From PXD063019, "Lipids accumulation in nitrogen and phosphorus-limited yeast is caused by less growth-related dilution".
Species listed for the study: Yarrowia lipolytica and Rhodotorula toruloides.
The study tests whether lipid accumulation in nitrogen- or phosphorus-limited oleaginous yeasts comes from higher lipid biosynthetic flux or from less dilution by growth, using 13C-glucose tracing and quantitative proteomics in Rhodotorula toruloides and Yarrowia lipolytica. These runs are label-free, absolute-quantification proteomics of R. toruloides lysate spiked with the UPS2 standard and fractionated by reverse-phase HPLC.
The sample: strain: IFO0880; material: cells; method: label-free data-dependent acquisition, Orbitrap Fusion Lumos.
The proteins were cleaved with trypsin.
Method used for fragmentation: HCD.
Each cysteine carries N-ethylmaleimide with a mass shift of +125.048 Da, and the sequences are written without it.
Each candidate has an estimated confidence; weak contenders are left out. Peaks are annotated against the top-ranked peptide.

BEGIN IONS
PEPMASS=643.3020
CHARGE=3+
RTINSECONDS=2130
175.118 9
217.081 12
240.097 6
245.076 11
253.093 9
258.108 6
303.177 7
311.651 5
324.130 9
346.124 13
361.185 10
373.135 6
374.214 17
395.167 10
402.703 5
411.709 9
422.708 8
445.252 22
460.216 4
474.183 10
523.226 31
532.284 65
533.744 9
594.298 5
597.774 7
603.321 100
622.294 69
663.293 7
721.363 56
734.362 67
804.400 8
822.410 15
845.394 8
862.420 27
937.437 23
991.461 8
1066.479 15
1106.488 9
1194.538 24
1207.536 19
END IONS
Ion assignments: y1 at 175.118, internal TD at 217.081, internal EQ-H2O at 240.097, internal DE at 245.076, b2 at 253.093, internal EQ at 258.108, y2 at 303.177, b6^2 at 311.651, b3 at 324.130, internal TDE at 346.124, b7^2 at 361.185, internal DEQ at 373.135, y3 at 374.214, b4 at 395.167, b8-H2O^2 at 402.703, b8^2 at 411.709, y8-H2O^2 at 422.708, y4 at 445.252, b9-H2O^2 at 460.216, internal TDEQ at 474.183, b5 at 523.226, y5 at 532.284, b10^2 at 533.744, a6 at 594.298, b11^2 at 597.774, y6 at 603.321, b6 at 622.294, b12^2 at 663.293, b7 at 721.363, y7 at 734.362, b8-H2O at 804.400, b8 at 822.410, y8-NH3 at 845.394, y8 at 862.420, b9 at 937.437, y9 at 991.461, b10 at 1066.479, y10 at 1106.488, b11 at 1194.538, y11 at 1207.536
Suggested sequence: DHAAQVVTDEQMASAAQR (prob. 0.99)
Mods: none; Theoretical neutral mass: 1926.8854 Da; Precursor mass error: -0.6 ppm; Bonds covered: 16 of 17; Measured neutral mass: 1926.884 Da; Order not fixed by the main ion series: D1-H2